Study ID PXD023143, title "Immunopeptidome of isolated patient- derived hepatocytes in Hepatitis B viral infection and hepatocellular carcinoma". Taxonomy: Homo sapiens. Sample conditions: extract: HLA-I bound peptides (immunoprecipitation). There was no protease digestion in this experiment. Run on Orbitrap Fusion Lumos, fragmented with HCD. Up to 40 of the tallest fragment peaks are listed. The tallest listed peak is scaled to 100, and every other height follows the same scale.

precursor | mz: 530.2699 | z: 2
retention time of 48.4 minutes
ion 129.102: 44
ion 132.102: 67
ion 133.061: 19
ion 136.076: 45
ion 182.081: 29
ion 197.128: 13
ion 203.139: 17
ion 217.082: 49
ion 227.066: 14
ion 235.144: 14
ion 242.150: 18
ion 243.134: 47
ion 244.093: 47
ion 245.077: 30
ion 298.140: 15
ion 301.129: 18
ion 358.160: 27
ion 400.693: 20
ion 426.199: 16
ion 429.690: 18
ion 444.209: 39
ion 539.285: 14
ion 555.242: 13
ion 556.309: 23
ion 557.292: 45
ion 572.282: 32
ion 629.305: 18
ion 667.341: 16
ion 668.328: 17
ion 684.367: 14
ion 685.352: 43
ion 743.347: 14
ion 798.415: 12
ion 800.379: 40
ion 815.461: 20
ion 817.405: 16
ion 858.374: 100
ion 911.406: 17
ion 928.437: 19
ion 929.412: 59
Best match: DEKALQDQL
ID confidence: very strong, 99%
Modified residues: none; Calculated monoisotopic mass: 1058.5244 Da; Precursor mass error: +0.8 ppm; Share of listed intensity explained: 53%; Cleavages seen: 6 of 8; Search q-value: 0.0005; Neutral mass: 1058.525 Da; Residues whose order the peaks leave open: D1-E2, K3-A4
Fragment annotation:
ion	m/z
y_1	132.102
a_2	217.082
b_2-H2O	227.066
y_2-H2O	242.150
y_2-NH3	243.134
int. QD	244.093
b_2	245.077
y_3-NH3	358.160
b_7++	400.693
b_4-H2O	426.199
b_4	444.209
b_5-H2O	539.285
b_5	557.292
b_6-H2O	667.341
b_6-NH3	668.328
b_6	685.352
b_7	800.379
y_7	815.461
b_8-NH3	911.406
b_8	928.437
Probable second peptide in the scan: YHSALGGGDAL (2+), giving y_2 203.139, b_2 301.129, b_5 572.282, b_6 629.305, b_8 743.347, b_9 858.374, b_10 929.412